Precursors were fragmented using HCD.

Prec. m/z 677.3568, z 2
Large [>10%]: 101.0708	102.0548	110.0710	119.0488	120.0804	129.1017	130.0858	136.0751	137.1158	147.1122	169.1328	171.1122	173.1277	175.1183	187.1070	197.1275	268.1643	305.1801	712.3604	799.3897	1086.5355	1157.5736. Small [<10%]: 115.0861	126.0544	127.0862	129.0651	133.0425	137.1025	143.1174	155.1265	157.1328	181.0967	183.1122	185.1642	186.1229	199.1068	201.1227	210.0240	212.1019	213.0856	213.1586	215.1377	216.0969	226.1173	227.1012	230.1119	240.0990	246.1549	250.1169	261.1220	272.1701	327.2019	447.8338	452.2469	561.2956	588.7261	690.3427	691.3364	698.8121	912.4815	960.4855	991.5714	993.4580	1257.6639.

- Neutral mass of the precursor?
  1352.699 Da = 2 × (m/z − 1.00728).

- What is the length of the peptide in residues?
  Its length is 13 residues.

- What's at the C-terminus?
  K, that is, lysine.

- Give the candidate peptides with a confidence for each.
  #1 PVASSLSPYFGTK [high]

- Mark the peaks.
  147.1122: y1 | 305.1801: y3 | 452.2469: y4 | 712.3604: y6 | 799.3897: y7 | 912.4815: y8 | 1086.5355: y10 | 1157.5736: y11 | 197.1275: b2 | 268.1643: b3 | 129.1017: y1-18 | 130.0858: y1-17 | 169.1328: a2 | 143.1174: internal VA-28 | 171.1122: internal VA | 173.1277: internal SL-28 | 183.1122: internal SL-18 | 201.1227: internal SL | 261.1220: internal PY | 120.0804: imm. F | 136.0751: imm. Y

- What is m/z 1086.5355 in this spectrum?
  m/z 1086.5355 is identified as y10, representing the last 10 residues (SSLSPYFGTK), charge 1+.

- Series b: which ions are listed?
  b2 and b3.